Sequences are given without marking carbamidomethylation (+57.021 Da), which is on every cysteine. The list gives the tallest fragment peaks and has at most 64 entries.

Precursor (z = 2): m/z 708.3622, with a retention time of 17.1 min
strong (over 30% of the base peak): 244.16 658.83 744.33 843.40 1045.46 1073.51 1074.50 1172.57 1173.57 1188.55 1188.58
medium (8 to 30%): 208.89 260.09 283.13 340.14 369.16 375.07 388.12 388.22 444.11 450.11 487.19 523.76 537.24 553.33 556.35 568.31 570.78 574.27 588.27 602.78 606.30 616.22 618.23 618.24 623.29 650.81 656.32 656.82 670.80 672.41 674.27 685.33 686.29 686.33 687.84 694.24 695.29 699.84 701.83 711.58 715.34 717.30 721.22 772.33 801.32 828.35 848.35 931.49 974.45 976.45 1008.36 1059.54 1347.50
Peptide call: VKEEEEVMVVPK
Estimated probability: 0.90
Modifications: none; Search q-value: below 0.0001; Order not fixed by the main ion series: P11-K12
Peak identities: 244.16: y2 | 658.83: y11++ | 672.41: y6 | 744.33: b6 | 843.40: b7 | 974.45: b8 | 1059.54: y9 | 1073.51: b9 | 1172.57: b10 | 1188.58: y10

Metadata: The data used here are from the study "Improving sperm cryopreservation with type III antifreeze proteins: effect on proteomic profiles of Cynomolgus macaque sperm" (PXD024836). Conditions of this sample: organism: Macaca fascicularis; material: sperm. Proteins were cut into peptides with trypsin. MS instrument: timsTOF Pro.